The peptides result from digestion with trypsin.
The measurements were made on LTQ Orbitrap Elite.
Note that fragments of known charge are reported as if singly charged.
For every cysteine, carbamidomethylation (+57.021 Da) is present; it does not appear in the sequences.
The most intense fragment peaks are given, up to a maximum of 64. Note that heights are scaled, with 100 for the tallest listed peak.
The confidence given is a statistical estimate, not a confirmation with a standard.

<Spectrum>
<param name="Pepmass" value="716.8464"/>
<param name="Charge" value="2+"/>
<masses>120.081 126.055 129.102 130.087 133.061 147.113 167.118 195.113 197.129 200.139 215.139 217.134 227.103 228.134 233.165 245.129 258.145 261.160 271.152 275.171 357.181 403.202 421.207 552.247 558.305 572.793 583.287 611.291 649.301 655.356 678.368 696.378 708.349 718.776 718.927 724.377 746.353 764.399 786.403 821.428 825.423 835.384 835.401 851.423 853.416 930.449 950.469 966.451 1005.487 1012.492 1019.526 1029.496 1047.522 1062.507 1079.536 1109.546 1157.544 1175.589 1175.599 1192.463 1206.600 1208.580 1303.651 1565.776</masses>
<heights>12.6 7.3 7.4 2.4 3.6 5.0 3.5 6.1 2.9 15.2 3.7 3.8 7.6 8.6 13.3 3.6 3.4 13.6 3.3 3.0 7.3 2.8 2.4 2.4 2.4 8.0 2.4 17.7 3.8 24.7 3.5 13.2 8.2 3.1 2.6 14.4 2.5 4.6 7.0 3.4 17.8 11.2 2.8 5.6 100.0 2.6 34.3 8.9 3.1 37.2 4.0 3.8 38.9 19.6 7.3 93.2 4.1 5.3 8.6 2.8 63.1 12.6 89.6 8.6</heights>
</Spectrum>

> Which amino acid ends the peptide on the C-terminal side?
Lysine, symbol K.

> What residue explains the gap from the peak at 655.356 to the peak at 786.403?
The residue mass of methionine (M) is 131.040, which matches the gap of 131.047.

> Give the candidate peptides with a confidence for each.
EPPPPEMPPWQK
Reliability: 0.90

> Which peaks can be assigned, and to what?
147.113 is y1, 275.171 is y2, 558.305 is y4, 655.356 is y5, 786.403 is y6, 1012.492 is y8, 1109.546 is y9, 1206.600 is y10, 1303.651 is y11, 227.103 is b2, 421.207 is b4, 129.102 is y1-18, 130.087 is y1-17, 258.145 is y2-17, 403.202 is b4-18, 167.118 is int. PP-28, 195.113 is int. PP, 552.247 is int. PPPEM, 649.301 is int. PPPPEM

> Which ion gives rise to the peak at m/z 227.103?
That's b2 at m/z 227.103, in other words the first 2 residues (EP), charge 1+.

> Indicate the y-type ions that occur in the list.
y1, y2, y4, y5, y6, y8, y9, y10 and y11.

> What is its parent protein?
Protein FAM98A (FAM98A, Q8NCA5), residues 313 to 324 (shared; other genes: 1).